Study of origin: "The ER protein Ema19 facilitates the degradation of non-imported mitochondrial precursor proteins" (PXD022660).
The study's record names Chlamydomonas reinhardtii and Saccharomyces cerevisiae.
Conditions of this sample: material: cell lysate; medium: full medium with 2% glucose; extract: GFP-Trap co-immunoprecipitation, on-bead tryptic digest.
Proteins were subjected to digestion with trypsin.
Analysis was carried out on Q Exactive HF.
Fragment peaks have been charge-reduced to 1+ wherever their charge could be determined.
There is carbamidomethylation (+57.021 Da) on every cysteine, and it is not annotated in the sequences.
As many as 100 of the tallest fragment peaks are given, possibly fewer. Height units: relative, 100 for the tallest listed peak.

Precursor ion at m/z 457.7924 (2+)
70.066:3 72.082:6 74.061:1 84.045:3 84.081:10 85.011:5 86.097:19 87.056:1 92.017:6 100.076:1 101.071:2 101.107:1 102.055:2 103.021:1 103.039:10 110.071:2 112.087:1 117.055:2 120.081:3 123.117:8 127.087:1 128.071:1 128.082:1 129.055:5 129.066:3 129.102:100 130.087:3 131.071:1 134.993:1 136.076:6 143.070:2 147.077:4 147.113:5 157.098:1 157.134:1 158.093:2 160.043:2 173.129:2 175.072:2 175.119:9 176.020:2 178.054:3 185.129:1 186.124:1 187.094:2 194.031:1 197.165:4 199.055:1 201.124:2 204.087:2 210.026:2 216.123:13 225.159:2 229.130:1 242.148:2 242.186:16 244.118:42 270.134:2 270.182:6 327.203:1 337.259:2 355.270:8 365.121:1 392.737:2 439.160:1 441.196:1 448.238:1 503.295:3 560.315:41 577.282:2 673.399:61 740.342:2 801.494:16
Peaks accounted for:
ion	m/z
y1 +R	175.119
y5	503.295
y6 +G	560.315
y7 +I	673.399
y8 +K	801.494
b2 +LK	242.186
b3 +I	355.270
y1-NH3	158.093
y2-NH3	229.130
y8-NH3²⁺	392.737
b2-NH3	225.159
b3-H2O	337.259
imm. K-NH3	84.081
imm. L/I	86.097
imm. K	101.107
imm. R-NH3	112.087
First choice: LKIGGSLAR
Confidence: 98%
Chemical formula: C40H75N13O11
Mass error: -0.7 ppm
Neutral mass: 913.570 Da
Order not shown by the fragments: G5-A8